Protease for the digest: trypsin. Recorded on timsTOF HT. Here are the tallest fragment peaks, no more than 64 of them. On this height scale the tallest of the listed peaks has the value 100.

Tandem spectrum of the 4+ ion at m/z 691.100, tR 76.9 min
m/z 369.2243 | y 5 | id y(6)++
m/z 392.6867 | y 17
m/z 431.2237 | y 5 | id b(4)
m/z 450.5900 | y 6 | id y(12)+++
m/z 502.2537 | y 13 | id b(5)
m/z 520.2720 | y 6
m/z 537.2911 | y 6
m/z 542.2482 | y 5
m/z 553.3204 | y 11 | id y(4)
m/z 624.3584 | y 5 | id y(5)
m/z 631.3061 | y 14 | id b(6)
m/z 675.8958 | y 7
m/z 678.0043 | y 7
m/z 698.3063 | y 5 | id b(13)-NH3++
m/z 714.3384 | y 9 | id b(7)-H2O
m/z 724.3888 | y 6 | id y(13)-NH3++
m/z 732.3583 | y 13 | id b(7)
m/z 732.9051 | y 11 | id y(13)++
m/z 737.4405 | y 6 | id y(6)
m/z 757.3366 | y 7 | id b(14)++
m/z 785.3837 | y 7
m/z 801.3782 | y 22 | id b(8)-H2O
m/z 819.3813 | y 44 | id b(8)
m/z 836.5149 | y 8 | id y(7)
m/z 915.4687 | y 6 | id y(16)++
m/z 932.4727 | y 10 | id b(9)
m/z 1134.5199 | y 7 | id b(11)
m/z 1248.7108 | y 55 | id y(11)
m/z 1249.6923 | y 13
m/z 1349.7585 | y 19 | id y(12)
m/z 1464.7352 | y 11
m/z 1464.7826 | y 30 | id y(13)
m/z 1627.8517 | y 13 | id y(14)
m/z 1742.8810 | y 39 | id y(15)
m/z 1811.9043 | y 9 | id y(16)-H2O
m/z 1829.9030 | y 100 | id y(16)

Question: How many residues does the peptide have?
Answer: A total of 25 residues.

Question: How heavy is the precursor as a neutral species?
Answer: 2760.371 Da, from (m/z − 1.00728) × 4.

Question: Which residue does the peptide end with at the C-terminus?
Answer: That is arginine (R).

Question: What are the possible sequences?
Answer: KQSSAETSISDYDTPLSDVLAHQLR
Estimated confidence: 0.99

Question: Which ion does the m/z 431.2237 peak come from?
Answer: The m/z 431.2237 peak is b(4), meaning the first 4 residues (KQSS), charge 1+.

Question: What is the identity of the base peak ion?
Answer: Peak at m/z 1829.9030, assigned y(16): the last 16 residues (SDYDTPLSDVLAHQLR), charge 1+.